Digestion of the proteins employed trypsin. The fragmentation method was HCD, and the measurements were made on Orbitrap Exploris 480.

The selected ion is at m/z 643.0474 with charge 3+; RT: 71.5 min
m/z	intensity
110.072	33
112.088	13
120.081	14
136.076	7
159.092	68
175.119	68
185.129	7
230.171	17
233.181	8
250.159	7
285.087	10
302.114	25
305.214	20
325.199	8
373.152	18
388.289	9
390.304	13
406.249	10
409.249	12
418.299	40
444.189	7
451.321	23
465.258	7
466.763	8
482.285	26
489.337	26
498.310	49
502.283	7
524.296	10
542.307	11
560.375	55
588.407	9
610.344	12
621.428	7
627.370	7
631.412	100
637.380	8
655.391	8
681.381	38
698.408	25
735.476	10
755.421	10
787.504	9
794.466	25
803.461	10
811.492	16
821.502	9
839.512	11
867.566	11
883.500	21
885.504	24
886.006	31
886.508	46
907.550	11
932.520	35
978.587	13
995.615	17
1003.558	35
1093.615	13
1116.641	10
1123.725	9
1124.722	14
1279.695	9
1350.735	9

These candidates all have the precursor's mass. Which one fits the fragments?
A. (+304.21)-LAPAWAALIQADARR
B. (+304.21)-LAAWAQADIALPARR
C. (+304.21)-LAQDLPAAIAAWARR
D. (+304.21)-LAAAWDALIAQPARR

Candidate D. How many b and y ions does each candidate match? 4 for A, 6 for B, 4 for C and 16 for D.

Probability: 0.99
Fragment assignments: 112.088 = immonium R-NH3, 159.092 = immonium W, 175.119 = y(1)+, 185.129 = int(AL), 250.159 = y(4)++, 302.114 = int(WD), 305.214 = cleaved tag, 325.199 = int(PAR), 373.152 = int(AWD), 390.304 = a(1)+, 406.249 = y(7)++, 418.299 = b(1)+, 444.189 = int(AAWD), 482.285 = y(4)-NH3+, 489.337 = b(2)+, 498.310 = y(9)++, 560.375 = b(3)+, 610.344 = y(5)-NH3+, 627.370 = y(5)+, 631.412 = b(4)+, 681.381 = y(6)-NH3+, 698.408 = y(6)+, 755.421 = y(14)++, 794.466 = y(7)-NH3+, 811.492 = y(7)+, 907.550 = y(8)-NH3+, 932.520 = b(6)+, 978.587 = y(9)-NH3+, 995.615 = y(9)+, 1003.558 = b(7)+, 1093.615 = y(10)-NH3+, 1116.641 = b(8)+, 1279.695 = y(11)-NH3+, 1350.735 = y(12)-NH3+